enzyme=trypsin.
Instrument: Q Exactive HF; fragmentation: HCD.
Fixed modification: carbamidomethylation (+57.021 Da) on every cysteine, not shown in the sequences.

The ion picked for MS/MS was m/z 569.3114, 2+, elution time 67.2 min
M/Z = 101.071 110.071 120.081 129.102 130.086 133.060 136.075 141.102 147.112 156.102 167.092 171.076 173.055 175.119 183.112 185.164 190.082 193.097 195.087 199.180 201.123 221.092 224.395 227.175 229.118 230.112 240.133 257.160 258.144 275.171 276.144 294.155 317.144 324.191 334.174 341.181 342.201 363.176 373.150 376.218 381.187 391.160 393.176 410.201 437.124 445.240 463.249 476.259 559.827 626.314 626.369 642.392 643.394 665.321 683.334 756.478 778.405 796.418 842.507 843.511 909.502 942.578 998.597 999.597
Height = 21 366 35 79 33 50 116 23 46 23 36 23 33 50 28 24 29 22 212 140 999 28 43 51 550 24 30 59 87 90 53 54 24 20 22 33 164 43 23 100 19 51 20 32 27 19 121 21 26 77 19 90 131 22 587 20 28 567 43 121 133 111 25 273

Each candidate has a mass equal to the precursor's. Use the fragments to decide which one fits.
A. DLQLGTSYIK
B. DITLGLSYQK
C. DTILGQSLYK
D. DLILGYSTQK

(D)
Count of matched b and y ions: 3 for A, 4 for B, 1 for C and 10 for D.

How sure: 99%
Marked peaks: imm. Q at 101.071 | y(1)-H2O at 129.102 | y(1)-NH3 at 130.086 | imm. Y at 136.075 | y(1) at 147.112 | GY-CO internal at 193.097 | LI-CO internal at 199.180 | a(2) at 201.123 | GY internal at 221.092 | LI internal at 227.175 | b(2) at 229.118 | TQ internal at 230.112 | y(2)-H2O at 257.160 | y(2)-NH3 at 258.144 | y(2) at 275.171 | STQ internal at 317.144 | b(3)-H2O at 324.191 | LGY internal at 334.174 | b(3) at 342.201 | y(3) at 376.218 | y(4)-H2O at 445.240 | y(4) at 463.249 | y(5) at 626.314 | y(6)-H2O at 665.321 | y(6) at 683.334 | y(7)-H2O at 778.405 | y(7) at 796.418 | y(8) at 909.502
Apparently also in the isolation window: HGVSIPTVAVR (2+, m/z 568.33): y(1) at 175.119 | b(2) at 195.087 | b(3) at 294.155 | b(4) at 381.187 | y(6) at 642.392 | y(8) at 842.507 | y(10) at 998.597